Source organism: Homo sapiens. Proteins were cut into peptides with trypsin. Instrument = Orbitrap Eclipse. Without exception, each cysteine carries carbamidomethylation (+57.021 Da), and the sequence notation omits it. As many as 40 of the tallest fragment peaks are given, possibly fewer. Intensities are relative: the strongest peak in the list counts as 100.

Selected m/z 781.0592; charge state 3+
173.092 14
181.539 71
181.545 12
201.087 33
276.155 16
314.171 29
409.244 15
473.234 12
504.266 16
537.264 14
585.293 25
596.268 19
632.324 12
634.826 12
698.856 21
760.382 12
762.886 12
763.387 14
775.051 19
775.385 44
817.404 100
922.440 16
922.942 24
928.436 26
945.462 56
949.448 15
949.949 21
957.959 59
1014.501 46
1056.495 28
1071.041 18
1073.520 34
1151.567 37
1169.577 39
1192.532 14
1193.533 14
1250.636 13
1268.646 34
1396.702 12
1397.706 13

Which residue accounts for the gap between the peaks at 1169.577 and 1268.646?
The gap equals 99.069 and corresponds to valine (V), which has a residue mass of 99.068.

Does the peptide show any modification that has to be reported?
The answer is no.

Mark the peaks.
mz,ion
276.16,y(2) +EK
504.27,y(4) +DL
632.32,y(5) +Q
760.38,y(6) +Q
817.40,y(7) +G
945.46,y(8) +Q
473.23,y(8)^2
1073.52,y(9) +Q
537.26,y(9)^2
922.44,y(15)^2
957.96,y(16)^2 +A
1014.50,y(17)^2 +L
1071.04,y(18)^2 +L
201.09,b(2) +EA
314.17,b(3) +L
1169.58,b(10)
585.29,b(10)^2
1268.65,b(11) +V
634.83,b(11)^2
1396.70,b(12) +Q
698.86,b(12)^2
762.89,b(13)^2 +Q
928.44,y(8)-NH3
1056.50,y(9)-NH3
949.45,y(16)-NH3^2
409.24,b(4)-H2O
1151.57,b(10)-H2O
1250.64,b(11)-H2O
173.09,a(2)
775.05,precursor-H2O^3
775.39,precursor-NH3^3
763.39,b(13)^2 iso1
922.94,y(15)^2 iso1
949.95,y(16)-NH3^2 iso1
1397.71,b(12) iso1

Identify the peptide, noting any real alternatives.
EALLAQREEEVQQGQQDLEK
Probability: 99%

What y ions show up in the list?
y2, y4, y5, y6, y7, y8, y9, y15, y16, y17 and y18.

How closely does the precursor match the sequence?
The calculated m/z comes out at 781.0592, for an error of 0.0 ppm.

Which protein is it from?
A-kinase anchor protein 13 (AKAP13, Q12802), residues 2616 to 2635.